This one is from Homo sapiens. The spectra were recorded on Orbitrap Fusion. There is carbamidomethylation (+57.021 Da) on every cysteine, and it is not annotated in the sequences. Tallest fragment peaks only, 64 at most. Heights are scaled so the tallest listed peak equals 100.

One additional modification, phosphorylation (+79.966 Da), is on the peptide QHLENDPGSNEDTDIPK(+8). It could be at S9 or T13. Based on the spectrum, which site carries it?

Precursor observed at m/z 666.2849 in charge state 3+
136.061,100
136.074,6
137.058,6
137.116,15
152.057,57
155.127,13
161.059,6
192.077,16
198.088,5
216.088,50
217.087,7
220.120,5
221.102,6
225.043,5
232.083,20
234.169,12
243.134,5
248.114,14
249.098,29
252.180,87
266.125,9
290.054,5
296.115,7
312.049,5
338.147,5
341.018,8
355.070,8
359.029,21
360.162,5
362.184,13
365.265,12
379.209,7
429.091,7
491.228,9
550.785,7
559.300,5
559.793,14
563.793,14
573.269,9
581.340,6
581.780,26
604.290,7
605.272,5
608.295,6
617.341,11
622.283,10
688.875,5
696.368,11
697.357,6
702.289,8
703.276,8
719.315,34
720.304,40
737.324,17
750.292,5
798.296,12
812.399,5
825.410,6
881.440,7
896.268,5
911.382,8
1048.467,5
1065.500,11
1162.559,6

It is on S9, making the peptide QHLENDPGS(ph)NEDTDIPK(+8). The observation of y5 at 581.340, y6 at 696.368 and y7 at 825.410 is consistent with S9 and inconsistent with T13.

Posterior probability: 0.99
Peaks accounted for: 155.127 y1 | 252.180 y2 | 365.265 y3 | 581.340 y5 | 696.368 y6 | 825.410 y7 | 266.125 b2 | 379.209 b3 | 737.324 b6 | 137.116 y1-H2O | 234.169 y2-H2O | 1065.500 y10-H3PO4 | 1162.559 y11-H3PO4 | 581.780 y11-H3PO4^2 | 248.114 b2-H2O | 249.098 b2-NH3 | 362.184 b3-NH3 | 491.228 b4-NH3 | 604.290 b5-H2O | 605.272 b5-NH3 | 719.315 b6-H2O | 360.162 b6-H2O^2 | 243.134 LE internal